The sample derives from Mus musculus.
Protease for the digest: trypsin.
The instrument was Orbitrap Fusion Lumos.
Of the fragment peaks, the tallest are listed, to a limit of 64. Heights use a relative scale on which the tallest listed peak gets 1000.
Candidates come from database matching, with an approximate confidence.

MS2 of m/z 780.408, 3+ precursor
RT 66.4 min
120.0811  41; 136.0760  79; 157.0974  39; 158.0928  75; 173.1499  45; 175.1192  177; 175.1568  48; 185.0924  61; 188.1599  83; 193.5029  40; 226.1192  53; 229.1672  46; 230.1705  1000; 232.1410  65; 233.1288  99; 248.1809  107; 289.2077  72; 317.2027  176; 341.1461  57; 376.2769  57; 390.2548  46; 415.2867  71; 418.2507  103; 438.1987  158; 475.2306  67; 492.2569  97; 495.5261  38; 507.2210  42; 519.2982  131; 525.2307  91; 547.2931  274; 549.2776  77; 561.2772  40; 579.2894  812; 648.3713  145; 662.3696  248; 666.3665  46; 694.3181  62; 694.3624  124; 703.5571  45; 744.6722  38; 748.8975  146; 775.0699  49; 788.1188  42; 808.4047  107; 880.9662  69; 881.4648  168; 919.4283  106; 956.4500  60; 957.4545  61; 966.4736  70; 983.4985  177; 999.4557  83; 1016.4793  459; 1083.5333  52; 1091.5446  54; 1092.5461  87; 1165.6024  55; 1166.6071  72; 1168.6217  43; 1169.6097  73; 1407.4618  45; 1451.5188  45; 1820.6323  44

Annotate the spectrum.
120.0811 (immonium F); 136.0760 (immonium Y); 157.0974 (internal SP-CO); 158.0928 (y1-NH3); 175.1192 (y1); 185.0924 (internal SP); 226.1192 (internal PQ); 230.1705 (cleaved tag); 232.1410 (y2); 289.2077 (a1); 317.2027 (b1); 341.1461 (internal PQD); 390.2548 (a2); 415.2867 (internal GK(tmt)); 418.2507 (b2); 438.1987 (internal PPQD); 475.2306 (y4-NH3); 492.2569 (y4); 519.2982 (a3); 525.2307 (internal PPQDS); 547.2931 (b3); 561.2772 (y5-H2O); 579.2894 (y5); 662.3696 (b8^2); 666.3665 (a4); 694.3181 (y6); 694.3624 (b4); 808.4047 (b5); 880.9662 (b12^2); 919.4283 (y8); 966.4736 (b7); 999.4557 (y9-NH3); 1016.4793 (y9)

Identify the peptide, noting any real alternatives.
1. (tmt)-STEFNTGK(tmt)PPQDSPYGR (confidence 0.99)

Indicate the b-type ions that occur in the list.
b1, b2, b3, b4, b5, b7, b8 and b12.

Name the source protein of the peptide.
Phytanoyl-CoA hydroxylase-interacting protein-like (Phyhipl, Q8BGT8), residues 232 to 248.

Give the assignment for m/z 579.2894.
The signal at m/z 579.2894 corresponds to y5, namely the last 5 residues (SPYGR), charge 1+.